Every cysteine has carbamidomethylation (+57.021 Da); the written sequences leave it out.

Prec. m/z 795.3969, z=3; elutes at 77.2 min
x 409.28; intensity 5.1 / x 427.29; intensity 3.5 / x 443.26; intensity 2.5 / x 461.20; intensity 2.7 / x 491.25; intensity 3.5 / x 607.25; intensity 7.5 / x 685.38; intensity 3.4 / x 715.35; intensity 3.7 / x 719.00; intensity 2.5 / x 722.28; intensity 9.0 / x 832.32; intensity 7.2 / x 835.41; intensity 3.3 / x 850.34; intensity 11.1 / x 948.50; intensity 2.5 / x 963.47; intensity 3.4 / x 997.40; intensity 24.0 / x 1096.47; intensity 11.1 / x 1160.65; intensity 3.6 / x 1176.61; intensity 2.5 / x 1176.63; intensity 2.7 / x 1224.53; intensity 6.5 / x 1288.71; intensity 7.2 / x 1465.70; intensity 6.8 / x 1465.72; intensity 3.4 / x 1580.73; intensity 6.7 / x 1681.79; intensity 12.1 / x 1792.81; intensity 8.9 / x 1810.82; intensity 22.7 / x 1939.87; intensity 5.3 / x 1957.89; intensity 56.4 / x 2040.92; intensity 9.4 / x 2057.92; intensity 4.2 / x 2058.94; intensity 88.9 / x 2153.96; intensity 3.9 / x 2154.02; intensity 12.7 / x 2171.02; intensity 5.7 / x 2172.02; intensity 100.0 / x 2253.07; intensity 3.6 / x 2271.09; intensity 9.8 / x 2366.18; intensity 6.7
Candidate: LVITFETDKLQVFQDEDESK
Estimated probability: 99%
PTMs: none; Molecular formula: C106H166N24O38; Calculated mass: 2383.1795 Da; Precursor mass error: -4.4 ppm; Explained intensity: 89%; Bonds covered: 14 of 19; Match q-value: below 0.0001; Residues the ladder does not order: K9-L10, E16-K20
Peak identities:
- 607.25: y5
- 722.28: y6 +D
- 850.34: y7 +Q
- 997.40: y8 +F
- 1096.47: y9 +V
- 1224.53: y10 +Q
- 1465.70: y12 +KL
- 1580.73: y13 +D
- 1681.79: y14 +T
- 1810.82: y15 +E
- 1957.89: y16 +F
- 2058.94: y17 +T
- 2172.02: y18 +I
- 2271.09: y19 +V
- 427.29: b4
- 1160.65: b10
- 1288.71: b11 +Q
- 1792.81: y15-H2O
- 1939.87: y16-H2O
- 2040.92: y17-H2O
- 2154.02: y18-H2O
- 2253.07: y19-H2O
- 409.28: b4-H2O
- 685.38: b6-H2O
- 491.25: internal ITFE

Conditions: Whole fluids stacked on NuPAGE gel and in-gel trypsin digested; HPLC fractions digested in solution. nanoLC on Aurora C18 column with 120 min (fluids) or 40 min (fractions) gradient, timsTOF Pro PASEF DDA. The enzyme used for digestion was trypsin. Note that the instrument was timsTOF Pro.